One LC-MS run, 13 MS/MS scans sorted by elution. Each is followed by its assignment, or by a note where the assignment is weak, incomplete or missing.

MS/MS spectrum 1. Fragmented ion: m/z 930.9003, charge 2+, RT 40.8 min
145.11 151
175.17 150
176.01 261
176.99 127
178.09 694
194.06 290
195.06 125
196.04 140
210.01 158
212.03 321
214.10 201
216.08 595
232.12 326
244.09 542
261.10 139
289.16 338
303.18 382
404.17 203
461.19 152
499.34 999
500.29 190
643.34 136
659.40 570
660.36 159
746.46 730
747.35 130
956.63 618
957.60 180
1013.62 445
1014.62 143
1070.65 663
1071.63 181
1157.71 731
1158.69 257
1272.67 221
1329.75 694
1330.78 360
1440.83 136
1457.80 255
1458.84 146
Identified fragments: y(1) at 175.17 | y(2) at 232.12 | y(3) at 303.18 | y(5) at 499.34 | y(6) at 659.40 | y(7) at 746.46 | y(9) at 956.63 | y(10) at 1013.62 | y(11) at 1070.65 | y(12) at 1157.71 | y(13) at 1272.67 | y(14) at 1329.75 | y(15) at 1457.80 | b(2) at 244.09 | b(3) at 404.17 | y(15)-NH3 at 1440.83 | a(1) at 145.11 | a(2) at 216.08 | y(5)+i at 500.29 | y(6)+i at 660.36 | y(7)+i at 747.35 | y(9)+i at 957.60 | y(10)+i at 1014.62 | y(11)+i at 1071.63 | y(12)+i at 1158.69 | y(14)+i at 1330.78 | y(15)+i at 1458.84
Best match: D(cam)AC(cam)QGDSGGPLSC(cam)PVAGR 0.35 / (cam)-DAC(cam)QGDSGGPLSC(cam)PVAGR 0.30 / anything else 0.35

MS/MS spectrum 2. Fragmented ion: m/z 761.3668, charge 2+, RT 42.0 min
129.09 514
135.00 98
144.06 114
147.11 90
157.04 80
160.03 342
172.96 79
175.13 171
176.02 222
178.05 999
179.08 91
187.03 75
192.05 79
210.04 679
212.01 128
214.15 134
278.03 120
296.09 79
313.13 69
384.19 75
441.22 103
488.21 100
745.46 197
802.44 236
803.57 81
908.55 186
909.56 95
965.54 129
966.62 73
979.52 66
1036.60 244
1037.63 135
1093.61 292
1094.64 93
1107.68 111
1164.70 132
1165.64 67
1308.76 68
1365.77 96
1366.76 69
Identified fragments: y(1) at 175.13 | y(4) at 488.21 | y(7) at 745.46 | y(8) at 908.55 | y(9) at 979.52 | y(10) at 1036.60 | y(11) at 1107.68 | y(13) at 1308.76 | y(14) at 1365.77 | b(2) at 214.15 | a(1) at 129.09 | y(8)+i at 909.56 | y(10)+i at 1037.63 | y(14)+i at 1366.76
Best match: (cam)-VGSNAGAYGAEALER 0.45 / VGSNAGAYGAE(cam)ALER 0.25 / anything else 0.30

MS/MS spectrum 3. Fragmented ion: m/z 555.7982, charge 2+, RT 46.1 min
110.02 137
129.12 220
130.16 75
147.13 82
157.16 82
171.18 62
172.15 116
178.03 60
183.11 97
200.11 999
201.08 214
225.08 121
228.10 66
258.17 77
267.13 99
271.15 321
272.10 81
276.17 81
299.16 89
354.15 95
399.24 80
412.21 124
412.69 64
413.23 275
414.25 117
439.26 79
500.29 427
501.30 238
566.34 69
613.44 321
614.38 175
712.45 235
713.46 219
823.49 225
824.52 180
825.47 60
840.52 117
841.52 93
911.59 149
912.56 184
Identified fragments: y(1) at 147.13 | y(2) at 276.17 | y(3) at 413.23 | y(4) at 500.29 | y(5) at 613.44 | y(6) at 712.45 | y(7) at 840.52 | y(8) at 911.59 | b(2) at 200.11 | b(3) at 271.15 | b(4) at 399.24 | y(1)-H2O at 129.12 | y(2)-H2O at 258.17 | y(7)-NH3 at 823.49 | b(2)-NH3 at 183.11 | a(2) at 172.15 | imm(H) at 110.02
Best match: (carb)-GVAQVISHEK 0.85 / anything else 0.15
Elemental formula: C47H79N15O16; Monoisotopic mass: 1109.5829 Da; Backbone bonds with an ion: 8 of 9

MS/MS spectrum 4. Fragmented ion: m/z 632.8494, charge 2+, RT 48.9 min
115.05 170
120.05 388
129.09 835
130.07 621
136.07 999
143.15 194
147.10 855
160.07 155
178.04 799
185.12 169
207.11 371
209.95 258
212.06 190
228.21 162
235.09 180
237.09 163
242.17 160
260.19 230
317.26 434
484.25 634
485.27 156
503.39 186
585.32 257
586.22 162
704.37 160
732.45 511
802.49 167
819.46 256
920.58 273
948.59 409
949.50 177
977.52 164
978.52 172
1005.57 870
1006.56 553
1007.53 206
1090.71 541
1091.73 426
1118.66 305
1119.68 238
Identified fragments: no assignments
Best match: unknown

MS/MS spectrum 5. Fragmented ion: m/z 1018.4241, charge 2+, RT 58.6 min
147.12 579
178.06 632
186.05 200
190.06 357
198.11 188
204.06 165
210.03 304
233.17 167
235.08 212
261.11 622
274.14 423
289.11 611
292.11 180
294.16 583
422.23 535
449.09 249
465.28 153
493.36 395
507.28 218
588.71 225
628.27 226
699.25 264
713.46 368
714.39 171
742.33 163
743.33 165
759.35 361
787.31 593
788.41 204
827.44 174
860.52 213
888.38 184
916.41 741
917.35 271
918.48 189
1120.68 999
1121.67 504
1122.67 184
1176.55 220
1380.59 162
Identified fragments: y(1) at 147.12 | y(2) at 294.16 | y(4) at 422.23 | y(5) at 493.36 | y(7) at 713.46 | y(8) at 860.52 | y(10) at 1120.68 | b(2) at 289.11 | b(3) at 449.09 | b(6) at 787.31 | b(7) at 916.41 | b(8)^2 at 507.28 | b(9) at 1176.55 | b(9)^2 at 588.71 | b(11) at 1380.59 | a(1) at 190.06 | a(2) at 261.11 | a(6) at 759.35 | a(7) at 888.38 | y(7)+i at 714.39 | b(6)+i at 788.41 | b(7)+i at 917.35 | y(10)+i at 1121.67
Best match: (cam)-C(cam)AC(cam)SNHEPYFGYAGAFK 0.65 / anything else 0.35

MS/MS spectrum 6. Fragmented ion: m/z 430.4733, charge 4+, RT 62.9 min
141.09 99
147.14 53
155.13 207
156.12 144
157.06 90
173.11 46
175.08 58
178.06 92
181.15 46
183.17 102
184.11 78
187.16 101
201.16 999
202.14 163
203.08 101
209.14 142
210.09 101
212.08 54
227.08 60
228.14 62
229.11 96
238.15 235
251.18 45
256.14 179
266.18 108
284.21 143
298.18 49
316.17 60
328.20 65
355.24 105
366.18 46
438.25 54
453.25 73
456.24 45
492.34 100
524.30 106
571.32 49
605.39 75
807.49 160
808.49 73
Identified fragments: y(1) at 147.14 | y(2) at 284.21 | y(3) at 355.24 | y(3)^2 at 178.06 | y(4) at 492.34 | y(5) at 605.39 | y(7) at 807.49 | b(2) at 229.11 | y(2)-H2O at 266.18 | a(2) at 201.16 | a(3) at 298.18 | a(5) at 456.24 | y(7)+i at 808.49
Best match: DLPGTLSDLSDLHAHK 0.85 / anything else 0.15
Elemental formula: C74H119N21O26; Monoisotopic mass: 1717.8635 Da; Backbone bonds with an ion: 7 of 15

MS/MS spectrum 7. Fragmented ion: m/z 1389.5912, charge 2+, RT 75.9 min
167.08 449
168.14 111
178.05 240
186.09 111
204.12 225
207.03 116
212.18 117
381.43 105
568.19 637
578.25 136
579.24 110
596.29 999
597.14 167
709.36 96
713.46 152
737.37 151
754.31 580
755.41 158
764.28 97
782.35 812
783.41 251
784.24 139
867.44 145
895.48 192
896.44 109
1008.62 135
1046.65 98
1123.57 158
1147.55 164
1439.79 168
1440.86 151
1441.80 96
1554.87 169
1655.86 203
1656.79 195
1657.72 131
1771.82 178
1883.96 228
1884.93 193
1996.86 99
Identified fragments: y(5) at 713.46 | y(8) at 1046.65 | y(9) at 1147.55 | y(11) at 1439.79 | y(12) at 1554.87 | y(13) at 1655.86 | y(15) at 1883.96 | b(5) at 596.29 | b(6) at 782.35 | b(7) at 895.48 | b(8) at 1008.62 | b(9) at 1123.57 | b(2)-NH3 at 212.18 | b(5)-H2O at 578.25 | b(6)-H2O at 764.28 | a(6) at 754.31 | a(5) or y(4)-NH3 at 568.19 | b(5)+i at 597.14 | b(6)+i at 783.41 | b(7)+i at 896.44 | y(11)+i at 1440.86 | y(13)+i at 1656.79 | y(15)+i at 1884.93
Best match: (cam)-GNDDHWIIDTDYETYAVQYSC(cam)R 0.30 / anything else 0.70

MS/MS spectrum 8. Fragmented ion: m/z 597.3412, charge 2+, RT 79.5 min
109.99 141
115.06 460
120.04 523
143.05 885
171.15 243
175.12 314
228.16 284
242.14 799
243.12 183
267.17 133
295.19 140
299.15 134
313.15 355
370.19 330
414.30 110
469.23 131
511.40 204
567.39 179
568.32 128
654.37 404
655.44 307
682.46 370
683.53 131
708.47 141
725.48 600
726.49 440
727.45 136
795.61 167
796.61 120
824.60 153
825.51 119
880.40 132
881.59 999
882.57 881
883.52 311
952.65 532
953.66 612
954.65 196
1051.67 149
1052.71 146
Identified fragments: y(1) at 175.12 | y(5) at 567.39 | y(6) at 654.37 | y(7) at 725.48 | y(8) at 824.60 | y(9) at 881.59 | y(10) at 952.65 | y(11) at 1051.67 | b(1) at 143.05 | b(2) at 242.14 | b(3) at 313.15 | b(4) at 370.19 | b(5) at 469.23 | y(7)-NH3 at 708.47 | a(1) at 115.06 | b(3)-H2O or y(2)-NH3 at 295.19 | imm(H) at 109.99
Best match: (carb)-VVAGVASALAHR 0.85 / anything else 0.15
Elemental formula: C51H88N18O15; Monoisotopic mass: 1192.6677 Da; Backbone bonds with an ion: 8 of 11

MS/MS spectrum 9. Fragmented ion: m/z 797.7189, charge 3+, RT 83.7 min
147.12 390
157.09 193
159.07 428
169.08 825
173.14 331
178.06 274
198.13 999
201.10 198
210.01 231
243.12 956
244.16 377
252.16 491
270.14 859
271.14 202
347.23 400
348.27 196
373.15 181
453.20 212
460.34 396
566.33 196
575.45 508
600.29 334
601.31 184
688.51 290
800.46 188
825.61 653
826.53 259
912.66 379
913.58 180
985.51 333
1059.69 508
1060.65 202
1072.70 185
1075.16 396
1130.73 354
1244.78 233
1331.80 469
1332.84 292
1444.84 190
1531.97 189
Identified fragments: y(1) at 147.12 | y(3) at 347.23 | y(4) at 460.34 | y(5) at 575.45 | y(6) at 688.51 | y(7) at 825.61 | y(8) at 912.66 | y(9) at 1059.69 | y(10) at 1130.73 | y(11) at 1244.78 | y(12) at 1331.80 | y(13) at 1444.84 | y(14) at 1531.97 | y(20)^2 at 1075.16 | b(2) at 243.12 | y(7)+i at 826.53 | y(8)+i at 913.58 | y(9)+i at 1060.65 | y(12)+i at 1332.84
Best match: (cam)-GQPATMGC(cam)SISNAFSHIDISLK 0.70 / anything else 0.30

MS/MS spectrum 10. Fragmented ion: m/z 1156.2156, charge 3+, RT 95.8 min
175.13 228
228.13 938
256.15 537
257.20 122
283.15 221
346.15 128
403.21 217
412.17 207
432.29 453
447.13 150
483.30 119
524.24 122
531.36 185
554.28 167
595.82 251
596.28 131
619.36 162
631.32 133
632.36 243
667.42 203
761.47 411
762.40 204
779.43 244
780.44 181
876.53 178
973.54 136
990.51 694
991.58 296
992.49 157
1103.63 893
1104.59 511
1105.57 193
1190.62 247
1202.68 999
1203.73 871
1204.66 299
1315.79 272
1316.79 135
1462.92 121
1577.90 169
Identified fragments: y(1) at 175.13 | y(3) at 432.29 | y(4) at 531.36 | y(5) at 632.36 | y(6) at 761.47 | y(8) at 990.51 | y(9) at 1103.63 | y(10) at 1202.68 | y(11) at 1315.79 | y(12) at 1462.92 | y(13) at 1577.90 | b(2) at 256.15 | b(3) at 403.21 | b(5) at 619.36 | b(6) at 779.43 | b(10) at 1190.62 | b(10)^2 at 595.82 | b(11)^2 at 631.32 | y(8)-NH3 at 973.54 | a(2) at 228.13 | y(7) or b(7) at 876.53 | y(6)+i at 762.40 | y(8)+i at 991.58 | y(9)+i at 1104.59 | y(11)+i at 1316.79
Best match: (cam)-VVFTDC(cam)PGQEAALLTDDDFIVLNDETVQER 0.55 / VVFTD(cam)C(cam)PGQEAALLTDDDFIVLNDETVQER 0.15 / anything else 0.30

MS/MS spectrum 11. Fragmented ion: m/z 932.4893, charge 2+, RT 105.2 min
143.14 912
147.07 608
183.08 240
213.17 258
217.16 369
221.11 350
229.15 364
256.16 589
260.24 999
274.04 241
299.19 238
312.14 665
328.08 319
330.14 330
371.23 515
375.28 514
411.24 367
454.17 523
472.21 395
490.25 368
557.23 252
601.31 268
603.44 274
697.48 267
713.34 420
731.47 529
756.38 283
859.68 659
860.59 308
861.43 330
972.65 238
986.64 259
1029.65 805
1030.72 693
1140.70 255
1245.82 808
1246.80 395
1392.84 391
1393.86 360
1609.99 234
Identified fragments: y(1) at 147.07 | y(2) at 260.24 | y(3) at 375.28 | y(4) at 490.25 | y(5) at 603.44 | y(6) at 731.47 | y(7) at 859.68 | y(8) at 972.65 | y(9) at 1029.65 | y(11) at 1245.82 | y(12) at 1392.84 | y(15)^2 at 861.43 | b(1) at 143.14 | b(2) at 256.16 | b(3) at 371.23 | b(4) at 472.21 | y(10)-H2O at 1140.70 | b(4)-H2O at 454.17 | b(5)-H2O at 601.31 | y(7)+i at 860.59 | y(11)+i at 1246.80 | y(12)+i at 1393.86
Best match: (carb)-VLDTFSEGLKQLDDLK 0.90
Elemental formula: C82H134N20O29; Monoisotopic mass: 1862.9626 Da; Backbone bonds with an ion: 14 of 15

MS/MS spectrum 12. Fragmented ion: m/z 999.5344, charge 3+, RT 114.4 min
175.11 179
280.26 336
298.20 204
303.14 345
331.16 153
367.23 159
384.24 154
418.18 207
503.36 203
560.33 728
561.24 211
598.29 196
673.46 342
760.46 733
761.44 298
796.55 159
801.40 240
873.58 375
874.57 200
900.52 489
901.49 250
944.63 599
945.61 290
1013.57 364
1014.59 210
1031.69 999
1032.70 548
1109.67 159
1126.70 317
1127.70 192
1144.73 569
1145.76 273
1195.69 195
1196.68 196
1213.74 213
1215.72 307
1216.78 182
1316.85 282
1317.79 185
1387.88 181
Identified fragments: y(1) at 175.11 | y(4) at 503.36 | y(5) at 560.33 | y(6) at 673.46 | y(7) at 760.46 | y(8) at 873.58 | y(9) at 944.63 | y(10) at 1031.69 | y(11) at 1144.73 | y(12) at 1215.72 | y(13) at 1316.85 | y(14) at 1387.88 | b(3) at 331.16 | b(4) at 418.18 | b(8) at 801.40 | b(9) at 900.52 | b(10) at 1013.57 | b(11) at 1126.70 | b(12) at 1213.74 | b(6)-H2O at 598.29 | b(11)-NH3 at 1109.67 | b(12)-H2O at 1195.69 | b(12)-NH3 at 1196.68 | b(16)-H2O^2 at 796.55 | y(2) or a(3) at 303.14 | y(5)+i at 561.24 | y(7)+i at 761.44 | y(8)+i at 874.57 | b(9)+i at 901.49 | y(9)+i at 945.61 | y(10)+i at 1032.70 | y(11)+i at 1145.76 | y(12)+i at 1216.78 | y(13)+i at 1317.79
Best match: SGE(cam)SPTANVLLSPLSVATALSALSLGAEQR 0.35 / (cam)-SGESPTANVLLSPLSVATALSALSLGAEQR 0.30 / anything else 0.35

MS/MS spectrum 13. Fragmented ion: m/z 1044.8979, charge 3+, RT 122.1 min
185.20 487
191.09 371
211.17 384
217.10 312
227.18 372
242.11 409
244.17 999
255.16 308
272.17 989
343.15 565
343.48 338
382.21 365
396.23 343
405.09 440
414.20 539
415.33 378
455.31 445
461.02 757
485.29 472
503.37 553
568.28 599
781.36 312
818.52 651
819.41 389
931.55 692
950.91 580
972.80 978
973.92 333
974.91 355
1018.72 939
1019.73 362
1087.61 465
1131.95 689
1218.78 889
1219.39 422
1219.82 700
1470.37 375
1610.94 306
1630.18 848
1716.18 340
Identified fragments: y(5) at 503.37 | y(8) at 818.52 | y(9) at 931.55 | y(10) at 1018.72 | y(12) at 1218.78 | b(2) at 272.17 | b(3) at 343.15 | b(4) at 414.20 | b(5) at 485.29 | b(4)-H2O at 396.23 | a(2) at 244.17 | y(8)+i at 819.41 | y(10)+i at 1019.73
Best match: (cam)-TLAAAAPDQNIFFSPLSISLSLAMLSLGAR 0.40 / anything else 0.60

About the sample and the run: The digest was prepared with trypsin. Fragmentation | HCD. MS2 resolution: low (0.5 m/z tolerance).